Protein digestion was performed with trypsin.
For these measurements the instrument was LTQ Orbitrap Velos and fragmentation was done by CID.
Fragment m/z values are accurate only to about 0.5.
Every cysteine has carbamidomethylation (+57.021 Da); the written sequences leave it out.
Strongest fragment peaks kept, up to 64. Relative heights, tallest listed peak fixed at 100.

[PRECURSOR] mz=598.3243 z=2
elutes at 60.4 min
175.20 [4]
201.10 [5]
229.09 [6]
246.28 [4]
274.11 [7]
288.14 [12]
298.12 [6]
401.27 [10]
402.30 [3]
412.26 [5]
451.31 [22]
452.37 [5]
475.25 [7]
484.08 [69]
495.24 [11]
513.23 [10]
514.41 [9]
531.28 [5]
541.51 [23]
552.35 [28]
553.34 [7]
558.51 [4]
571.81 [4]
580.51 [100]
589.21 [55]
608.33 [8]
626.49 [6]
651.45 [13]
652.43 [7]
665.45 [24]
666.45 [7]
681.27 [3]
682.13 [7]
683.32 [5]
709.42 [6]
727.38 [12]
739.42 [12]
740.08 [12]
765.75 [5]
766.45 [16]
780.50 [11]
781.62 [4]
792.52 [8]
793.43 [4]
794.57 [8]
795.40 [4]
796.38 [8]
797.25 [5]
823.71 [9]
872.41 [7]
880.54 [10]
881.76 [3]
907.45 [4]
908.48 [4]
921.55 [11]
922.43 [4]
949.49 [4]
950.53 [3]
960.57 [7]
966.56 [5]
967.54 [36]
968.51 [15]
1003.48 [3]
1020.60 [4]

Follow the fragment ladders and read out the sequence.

The precursor has m/z 598.3243 and charge 2+, which gives a neutral mass of 1194.634 Da.

The y-ion series, read from the C-terminus, with a start of 19.018 (water plus a proton):
y1 175.20: +156.18 = R
y3 451.31: +276.11 = possibly E + F, or E + M(+15.99), or L/I + Y
y4 552.35: +101.04 = T
y5 665.45: +113.10 = L/I
y6 766.45: +101.00 = T
y ion 880.54: +114.09 = possibly N, or G + G
y ion 967.54: +87.00 = S
Difference between MH+ and the last y ion: 228.10 = possibly D + L/I, or E + V, or M + P, or N + N

b series | from N-terminus | start H+ (1.007):
b2 229.09: +228.08 = possibly D + L/I, or E + V, or M + P, or N + N
b ion 531.28: +302.19 = an unresolved gap
b ion 908.48: +377.20 = an unresolved gap
Difference between MH+ less water and the last b ion: 269.15 = possibly L/I + R

From b 908.48, y 451.31 and the neutral mass: 163.14 = Y
From b 908.48, y 175.20 and the neutral mass: 112.97 = L/I

From these steps alone: (228.08 Da)S(114.09 Da)TLTYLR. L is written for L/I.

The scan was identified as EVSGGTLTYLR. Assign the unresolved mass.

228.08 = EV (calculated 228.111)
114.09 = GG (calculated 114.043)
Calculated mass 1194.624 Da; observed 1194.634 Da.

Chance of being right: 0.90
Fragment annotation:
| m/z | ion |
|---|---|
| 175.20 | y1 |
| 201.10 | a2 |
| 229.09 | b2 |
| 288.14 | y2 or a3 |
| 298.12 | b3-H2O |
| 451.31 | y3 |
| 452.37 | y3 isotope |
| 484.08 | y9²⁺ |
| 513.23 | b6-H2O |
| 531.28 | b6 |
| 552.35 | y4 |
| 553.34 | y4 isotope |
| 589.21 | parent-H2O²⁺ |
| 665.45 | y5 |
| 666.45 | y5 isotope |
| 727.38 | b8-H2O |
| 766.45 | y6 |
| 880.54 | y8 |
| 908.48 | b9 |
| 949.49 | y9-H2O |
| 967.54 | y9 |
| 968.51 | y9 isotope |
| 1003.48 | b10-H2O |